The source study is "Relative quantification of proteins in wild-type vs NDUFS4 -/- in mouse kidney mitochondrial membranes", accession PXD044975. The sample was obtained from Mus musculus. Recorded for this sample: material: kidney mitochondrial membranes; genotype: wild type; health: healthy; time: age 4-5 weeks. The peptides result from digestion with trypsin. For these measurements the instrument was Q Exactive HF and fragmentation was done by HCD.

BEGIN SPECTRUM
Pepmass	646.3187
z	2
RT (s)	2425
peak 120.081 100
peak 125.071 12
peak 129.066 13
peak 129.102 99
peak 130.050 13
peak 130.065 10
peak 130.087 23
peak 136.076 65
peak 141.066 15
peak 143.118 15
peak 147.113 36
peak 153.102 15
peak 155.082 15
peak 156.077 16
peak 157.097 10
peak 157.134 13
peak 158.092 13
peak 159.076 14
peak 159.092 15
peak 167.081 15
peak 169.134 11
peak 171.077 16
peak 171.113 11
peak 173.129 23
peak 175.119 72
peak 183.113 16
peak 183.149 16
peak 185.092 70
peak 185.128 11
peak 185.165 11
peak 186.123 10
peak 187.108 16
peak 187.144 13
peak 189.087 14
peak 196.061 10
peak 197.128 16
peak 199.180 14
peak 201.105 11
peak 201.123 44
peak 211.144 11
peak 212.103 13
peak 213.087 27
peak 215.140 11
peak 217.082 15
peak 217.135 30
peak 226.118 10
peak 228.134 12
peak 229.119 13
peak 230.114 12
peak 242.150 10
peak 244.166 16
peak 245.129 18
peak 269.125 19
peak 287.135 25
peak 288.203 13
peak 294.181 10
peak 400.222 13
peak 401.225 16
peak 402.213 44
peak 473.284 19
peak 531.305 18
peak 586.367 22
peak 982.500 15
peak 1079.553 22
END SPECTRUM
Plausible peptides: {"DPPGGFAEVQFK": "about even, 60%"}
Peak assignments: y1+ = 147.113; y2+ = 294.181; y9+ = 982.500; y10+ = 1079.553; b2+ = 213.087; y1-H2O+ = 129.102; y1-NH3+ = 130.087; a2+ = 185.092; int PGG = 212.103; imm. F = 120.081